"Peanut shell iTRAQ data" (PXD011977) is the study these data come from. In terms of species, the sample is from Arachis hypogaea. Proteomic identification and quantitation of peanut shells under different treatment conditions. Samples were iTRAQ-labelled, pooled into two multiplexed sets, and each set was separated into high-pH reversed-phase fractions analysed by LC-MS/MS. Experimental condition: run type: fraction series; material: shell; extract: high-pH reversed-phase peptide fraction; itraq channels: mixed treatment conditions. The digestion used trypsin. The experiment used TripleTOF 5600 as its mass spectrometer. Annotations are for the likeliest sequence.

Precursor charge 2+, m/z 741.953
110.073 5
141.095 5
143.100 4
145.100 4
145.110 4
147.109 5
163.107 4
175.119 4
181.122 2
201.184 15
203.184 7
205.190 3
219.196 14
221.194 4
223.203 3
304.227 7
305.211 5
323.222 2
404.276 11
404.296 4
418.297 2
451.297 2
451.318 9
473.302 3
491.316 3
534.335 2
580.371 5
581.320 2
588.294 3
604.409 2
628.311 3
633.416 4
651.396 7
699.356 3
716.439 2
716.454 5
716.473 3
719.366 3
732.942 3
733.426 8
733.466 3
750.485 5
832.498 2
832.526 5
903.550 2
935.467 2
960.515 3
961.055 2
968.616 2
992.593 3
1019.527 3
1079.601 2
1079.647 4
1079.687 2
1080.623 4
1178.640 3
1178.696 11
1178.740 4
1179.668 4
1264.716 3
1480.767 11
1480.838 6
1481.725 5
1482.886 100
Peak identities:
451.318,y(1)+ +K[iTRAQ8plex]
580.371,y(2)+ +E
651.396,y(3)+ +A
992.593,y(6)+ +LEV
404.276,b(1)+ +[iTRAQ8plex]-V
491.316,b(2)+ +S
604.409,b(3)+ +L
733.426,b(4)+ +E
832.498,b(5)+ +V
903.550,b(6)+ +A
473.302,b(2)-H2O+
732.942,p-H2O++
305.211,tag ion
Best match: [iTRAQ8plex]-VSLEVAEK[iTRAQ8plex], 99%
PTMs: an iTRAQ 8-plex tag on the N-terminus and an iTRAQ 8-plex tag on K8 | Theoretical neutral mass: 1481.8915 Da | Precursor neutral mass: 1481.891 Da